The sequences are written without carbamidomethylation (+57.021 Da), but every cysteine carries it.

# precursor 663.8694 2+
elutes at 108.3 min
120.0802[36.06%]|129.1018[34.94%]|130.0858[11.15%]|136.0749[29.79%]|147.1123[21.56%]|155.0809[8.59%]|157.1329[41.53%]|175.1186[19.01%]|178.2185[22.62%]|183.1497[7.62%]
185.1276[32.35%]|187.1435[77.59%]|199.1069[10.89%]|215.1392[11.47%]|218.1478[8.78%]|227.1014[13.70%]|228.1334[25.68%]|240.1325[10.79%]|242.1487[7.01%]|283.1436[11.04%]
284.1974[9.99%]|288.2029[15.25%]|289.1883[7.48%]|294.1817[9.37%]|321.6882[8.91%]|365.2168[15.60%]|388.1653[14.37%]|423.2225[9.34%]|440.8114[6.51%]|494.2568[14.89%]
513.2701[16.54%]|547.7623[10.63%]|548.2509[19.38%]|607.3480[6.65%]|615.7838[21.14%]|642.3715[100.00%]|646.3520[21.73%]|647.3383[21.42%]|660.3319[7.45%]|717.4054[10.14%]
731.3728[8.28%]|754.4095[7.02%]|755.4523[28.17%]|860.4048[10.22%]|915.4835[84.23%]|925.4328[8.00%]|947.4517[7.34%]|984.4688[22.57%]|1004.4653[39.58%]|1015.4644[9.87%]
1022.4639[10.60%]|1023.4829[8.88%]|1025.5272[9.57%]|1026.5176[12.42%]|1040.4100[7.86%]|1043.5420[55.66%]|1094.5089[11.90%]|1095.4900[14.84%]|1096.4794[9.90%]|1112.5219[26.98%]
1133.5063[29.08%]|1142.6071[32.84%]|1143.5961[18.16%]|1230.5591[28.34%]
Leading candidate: AIVQCIPAWLR, probability 99%
Calculated monoisotopic mass: 1325.7278 Da; Error: -2.7 ppm; Share of listed intensity explained: 35%; From protein: Solute carrier family 53 member 1 (XPR1, Q9UBH6); Position in protein: 449-459; Precursor neutral mass: 1325.724 Da
Ion assignments: 157.1329: a2 | 175.1186: y1 | 185.1276: b2 | 284.1974: b3 | 288.2029: y2 | 321.6882: y5++ | 388.1653: int(VQC) | 642.3715: y5 | 755.4523: y6 | 915.4835: y7 | 1026.5176: y8-NH3 | 1043.5420: y8 | 1142.6071: y9
Apparently also in the isolation window: TLQDDFLEFAK, charge 2, m/z 663.83; its peaks: 147.1123: y1 | 215.1392: b2 | 218.1478: y2 | 365.2168: y3 | 494.2568: y4 | 754.4095: y6 | 984.4688: y8 | 1112.5219: y9

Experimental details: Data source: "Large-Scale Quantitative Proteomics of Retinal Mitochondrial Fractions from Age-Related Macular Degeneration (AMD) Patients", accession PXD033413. Taxonomy: Homo sapiens. Experimental condition: material: retinal pigment epithelium, organelle-enriched fraction; clinical group: early AMD (Minnesota Grading System stage 2). The proteins had been digested by trypsin. Instrument | Orbitrap Fusion Lumos.